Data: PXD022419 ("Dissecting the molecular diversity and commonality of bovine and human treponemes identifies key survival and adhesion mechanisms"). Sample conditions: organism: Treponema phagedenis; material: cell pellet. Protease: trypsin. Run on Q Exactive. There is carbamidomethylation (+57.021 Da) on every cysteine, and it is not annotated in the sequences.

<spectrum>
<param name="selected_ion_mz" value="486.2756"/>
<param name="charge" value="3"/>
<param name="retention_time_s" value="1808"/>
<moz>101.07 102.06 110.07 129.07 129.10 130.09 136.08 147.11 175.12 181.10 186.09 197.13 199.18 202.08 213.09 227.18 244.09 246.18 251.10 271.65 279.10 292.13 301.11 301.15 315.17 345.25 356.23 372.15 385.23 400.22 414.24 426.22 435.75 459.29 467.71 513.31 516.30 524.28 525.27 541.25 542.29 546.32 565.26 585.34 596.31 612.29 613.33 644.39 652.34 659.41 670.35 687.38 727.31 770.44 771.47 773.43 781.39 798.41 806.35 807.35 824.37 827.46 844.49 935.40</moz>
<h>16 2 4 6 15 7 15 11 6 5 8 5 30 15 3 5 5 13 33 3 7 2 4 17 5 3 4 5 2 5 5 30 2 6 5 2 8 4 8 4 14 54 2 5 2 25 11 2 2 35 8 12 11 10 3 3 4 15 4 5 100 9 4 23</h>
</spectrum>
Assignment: KINEGAGQISNVVK
Match confidence: 0.99
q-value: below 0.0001; Protein: Methyl-accepting chemotaxis protein (FUT82_16140, A0A0B7GWI5); Precursor neutral mass: 1455.805 Da; Residues the ladder does not order: K1-N3, E4-G5
Interpreted peaks:
- imm(Q), 101.07
- imm(E), 102.06
- y1-H2O, 129.10
- y1-NH3, 130.09
- y1, 147.11
- internal-GAG, 186.09
- y2, 246.18
- b5++, 271.65
- internal-NEG, 301.11
- internal-SNV, 301.15
- internal-ISN, 315.17
- y3, 345.25
- b3, 356.23
- internal-NEGA, 372.15
- y7-H2O++, 385.23
- internal-SNVV, 400.22
- y8-NH3++, 414.24
- y4, 459.29
- b5-H2O, 524.28
- b5-NH3, 525.27
- b5, 542.29
- y5, 546.32
- a6, 585.34
- b6-NH3, 596.31
- b6, 613.33
- b7-H2O, 652.34
- y6, 659.41
- b7, 670.35
- y7-NH3, 770.44
- b8-NH3, 781.39
- b8, 798.41
- y8-NH3, 827.46
- y8, 844.49
Probably co-isolated: LIDYQPDADHNR (3+, m/z 486.23): y1 175.12, b2 227.18, y3 426.22, y4 541.25, y5 612.29, y6 727.31, y7 824.37